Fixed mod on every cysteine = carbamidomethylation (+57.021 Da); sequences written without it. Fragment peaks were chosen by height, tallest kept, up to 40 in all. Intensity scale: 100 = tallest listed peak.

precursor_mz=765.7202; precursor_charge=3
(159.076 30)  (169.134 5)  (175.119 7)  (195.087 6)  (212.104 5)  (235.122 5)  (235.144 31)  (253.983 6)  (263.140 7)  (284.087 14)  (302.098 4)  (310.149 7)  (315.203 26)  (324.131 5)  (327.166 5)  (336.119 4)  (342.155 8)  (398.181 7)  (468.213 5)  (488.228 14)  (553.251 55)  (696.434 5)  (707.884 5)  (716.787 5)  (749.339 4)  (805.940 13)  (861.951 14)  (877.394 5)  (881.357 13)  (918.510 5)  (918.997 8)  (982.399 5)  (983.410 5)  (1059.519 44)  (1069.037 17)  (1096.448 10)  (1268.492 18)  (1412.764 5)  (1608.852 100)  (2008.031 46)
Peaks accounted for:
m/z 315.203: y3+
m/z 696.434: y7+
m/z 1608.852: y15+
m/z 861.951: y16++
m/z 2008.031: y19+
m/z 1069.037: y20++
m/z 159.076: b2+
m/z 877.394: b17++
m/z 212.104: int. NP
m/z 284.087: int. EGD-H2O
m/z 302.098: int. EGD
Rank 1: SAEGDLNPVQESEDKGPVKPAK
Estimated probability: 90%
Mods: none; Molecular formula: C97H159N27O37; Cleavages seen: 7 of 21; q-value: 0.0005; Organism: Nematostella vectensis; Measured neutral mass: 2294.139 Da; Order not shown by the fragments: S1-A2, G4-L6, P8-K15, G16-P17, V18-K19, P20-K22

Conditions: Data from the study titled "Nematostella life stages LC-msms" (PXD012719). Organism(s): Nematostella vectensis. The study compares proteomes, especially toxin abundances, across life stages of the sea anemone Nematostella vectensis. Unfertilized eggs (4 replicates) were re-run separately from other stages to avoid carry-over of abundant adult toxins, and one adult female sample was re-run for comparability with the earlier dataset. The proteins underwent trypsin digestion. The instrument in this experiment was Q Exactive. Fragment m/z values are singly charged equivalents where a charge could be assigned, and as recorded otherwise.